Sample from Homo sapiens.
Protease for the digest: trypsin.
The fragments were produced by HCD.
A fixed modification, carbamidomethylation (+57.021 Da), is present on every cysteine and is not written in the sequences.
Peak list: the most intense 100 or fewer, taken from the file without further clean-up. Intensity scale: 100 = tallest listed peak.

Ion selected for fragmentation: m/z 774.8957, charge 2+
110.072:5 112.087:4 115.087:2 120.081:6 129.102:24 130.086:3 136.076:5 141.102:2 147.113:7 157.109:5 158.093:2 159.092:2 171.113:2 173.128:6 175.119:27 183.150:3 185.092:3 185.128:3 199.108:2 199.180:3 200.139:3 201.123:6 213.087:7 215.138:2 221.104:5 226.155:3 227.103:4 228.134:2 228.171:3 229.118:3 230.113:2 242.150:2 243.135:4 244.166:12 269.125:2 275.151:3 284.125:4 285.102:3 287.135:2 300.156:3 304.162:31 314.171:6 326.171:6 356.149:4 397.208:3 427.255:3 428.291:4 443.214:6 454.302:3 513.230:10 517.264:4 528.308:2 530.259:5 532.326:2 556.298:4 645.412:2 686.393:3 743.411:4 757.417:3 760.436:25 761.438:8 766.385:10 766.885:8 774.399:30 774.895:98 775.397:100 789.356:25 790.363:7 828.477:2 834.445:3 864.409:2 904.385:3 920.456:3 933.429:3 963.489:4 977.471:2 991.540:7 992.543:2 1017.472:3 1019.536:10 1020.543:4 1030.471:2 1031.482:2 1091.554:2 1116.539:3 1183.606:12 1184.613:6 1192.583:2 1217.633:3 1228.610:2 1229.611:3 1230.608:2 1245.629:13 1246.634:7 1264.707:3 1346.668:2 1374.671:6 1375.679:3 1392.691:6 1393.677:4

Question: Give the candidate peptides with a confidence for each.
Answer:
  RYLVLDCVPEER [99%]

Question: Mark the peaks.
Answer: 112.087 Imm-R-17; 136.076 Imm-Y; 157.109 y1-18; 158.093 y1-17; 175.119 y1; 199.108 PE-28 internal; 201.123 LD-28 internal; 227.103 PE internal; 229.118 LD internal; 287.135 y2-17; 304.162 y2; 326.171 VPE internal; 356.149 PEE internal; 513.230 y4-17; 530.259 y4; 532.326 b4; 645.412 b5; 743.411 b6-17; 760.436 b6; 761.438 b6+i; 766.385 parent-17^2; 766.885 parent-17^2+i; 774.895 parent^2; 775.397 parent^2+i; 789.356 y6; 790.363 y6+i; 904.385 y7; 920.456 b7; 991.540 a8; 992.543 a8+i; 1017.472 y8; 1019.536 b8; 1020.543 b8+i; 1116.539 y9; 1217.633 a10; 1228.610 b10-17; 1229.611 y10; 1230.608 y10+i; 1245.629 b10; 1246.634 b10+i; 1374.671 b11; 1375.679 b11+i; 1392.691 y11

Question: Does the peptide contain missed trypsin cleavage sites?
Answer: 1: after R1.

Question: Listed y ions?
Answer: y1, y2, y4, y6, y7, y8, y9, y10 and y11.

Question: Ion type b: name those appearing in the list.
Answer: b4, b5, b6, b7, b8, b10 and b11.

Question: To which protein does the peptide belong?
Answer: Transcription elongation regulator 1 (TCERG1, O14776), residues 1056 to 1067.